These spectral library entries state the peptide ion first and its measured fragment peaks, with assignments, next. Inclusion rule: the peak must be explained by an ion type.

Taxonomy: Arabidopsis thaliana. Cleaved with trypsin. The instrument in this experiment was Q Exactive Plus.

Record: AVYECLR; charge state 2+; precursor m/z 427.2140
72.0812=5181 (imm. V)
84.0446=160 (imm. E-H2O)
86.0966=1809 (imm. L/I)
136.0753=4082 (imm. Y)
143.1174=10000 (a2)
158.0920=445 (y1-NH3)
171.1122=2428 (b2)
175.1184=1522 (y1)
265.1170=799 (internal YE-CO)
271.1758=352 (y2-NH3)
288.2028=166 (y2)
293.1126=592 (internal YE)
342.1614=331 (y5(2+))
374.1842=352 (y3-NH3)
391.2105=2036 (y3)
396.1204=387 (internal YEC)
502.2404=305 (y4-H2O)
520.2531=2661 (y4)
666.2892=265 (y5-NH3)
683.3157=7251 (y5)
782.3884=144 (y6)
P(correct): 99%